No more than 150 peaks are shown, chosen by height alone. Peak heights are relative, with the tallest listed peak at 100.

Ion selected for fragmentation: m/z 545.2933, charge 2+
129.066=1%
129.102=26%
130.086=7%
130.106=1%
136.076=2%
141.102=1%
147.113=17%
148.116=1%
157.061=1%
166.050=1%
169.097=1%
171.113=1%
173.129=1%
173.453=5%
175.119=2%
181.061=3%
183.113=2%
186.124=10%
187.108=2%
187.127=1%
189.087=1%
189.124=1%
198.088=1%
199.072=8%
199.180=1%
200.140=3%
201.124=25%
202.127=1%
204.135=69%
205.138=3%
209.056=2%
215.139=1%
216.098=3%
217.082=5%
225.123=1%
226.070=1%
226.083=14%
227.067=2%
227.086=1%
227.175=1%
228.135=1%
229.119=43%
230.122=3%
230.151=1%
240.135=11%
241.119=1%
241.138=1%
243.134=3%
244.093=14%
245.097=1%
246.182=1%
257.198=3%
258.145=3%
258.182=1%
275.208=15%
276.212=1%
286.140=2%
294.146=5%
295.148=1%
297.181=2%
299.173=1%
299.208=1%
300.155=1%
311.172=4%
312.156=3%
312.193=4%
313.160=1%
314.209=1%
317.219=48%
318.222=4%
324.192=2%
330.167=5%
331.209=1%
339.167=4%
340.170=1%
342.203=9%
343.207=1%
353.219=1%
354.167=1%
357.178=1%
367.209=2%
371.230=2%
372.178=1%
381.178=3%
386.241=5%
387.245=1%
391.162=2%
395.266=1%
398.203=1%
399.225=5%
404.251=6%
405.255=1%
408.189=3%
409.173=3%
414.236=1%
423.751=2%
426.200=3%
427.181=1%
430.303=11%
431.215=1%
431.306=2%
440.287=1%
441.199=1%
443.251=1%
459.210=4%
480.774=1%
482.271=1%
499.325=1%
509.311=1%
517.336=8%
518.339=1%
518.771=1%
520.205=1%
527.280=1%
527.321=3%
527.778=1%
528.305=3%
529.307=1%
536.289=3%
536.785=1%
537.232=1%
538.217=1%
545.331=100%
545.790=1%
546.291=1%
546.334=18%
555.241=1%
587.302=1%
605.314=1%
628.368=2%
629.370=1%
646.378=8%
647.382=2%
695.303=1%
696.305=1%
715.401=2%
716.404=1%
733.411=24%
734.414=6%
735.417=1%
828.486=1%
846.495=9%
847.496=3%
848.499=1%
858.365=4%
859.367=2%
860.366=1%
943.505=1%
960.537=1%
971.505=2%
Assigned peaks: 147.113 y1 +K, 275.208 y2 +K, 404.251 y3 +E, 517.336 y4 +I, 646.378 y5 +E, 733.411 y6 +S, 367.209 y6^2, 846.495 y7 +L, 423.751 y7^2, 960.537 y8 +N, 480.774 y8^2, 244.093 b2 +EN, 357.178 b3 +L, 129.102 y1-H2O, 130.086 y1-NH3, 257.198 y2-H2O, 258.182 y2-NH3, 386.241 y3-H2O, 499.325 y4-H2O, 628.368 y5-H2O, 715.401 y6-H2O, 828.486 y7-H2O, 943.505 y8-NH3, 226.083 b2-H2O, 227.067 b2-NH3, 339.167 b3-H2O, 426.200 b4-H2O, 427.181 b4-NH3, 555.241 b5-H2O, 216.098 a2, 536.289 precursor-H2O^2, 312.156 int LSE-H2O, 330.167 int LSE, 353.219 int IEK-H2O, 354.167 int EIE-H2O, 371.230 int IEK, 372.178 int EIE, 443.251 int LSEI, 459.210 int SEIE, 130.106 y1-H2O iso1, 148.116 y1 iso1, 227.086 b2-H2O iso1, 245.097 b2 iso1, 276.212 y2 iso1, 313.160 int LSE-H2O iso1, 340.170 b3-H2O iso1, 387.245 y3-H2O iso1, 405.255 y3 iso1, 518.339 y4 iso1, 536.785 precursor-H2O^2 iso1, 629.370 y5-H2O iso1, 647.382 y5 iso1, 716.404 y6-H2O iso1, 734.414 y6 iso1, 735.417 y6 iso2, 847.496 y7 iso1, 848.499 y7 iso2
Top hit: ENLSEIEKK
Certainty: firm
Other contenders: -
PTMs: none
Precursor error: +0.6 ppm
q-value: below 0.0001
Protein's organism: Fusobacterium nucleatum
Order not shown by the fragments: none

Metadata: The analysed material came from Fusobacterium nucleatum subsp. nucleatum ATCC 23726. The sample: strain: ATCC 23726; material: cells; genome: NZ_CP028109.1. The digestion used trypsin. Peptides were fragmented with HCD and the spectra were recorded on Orbitrap Fusion.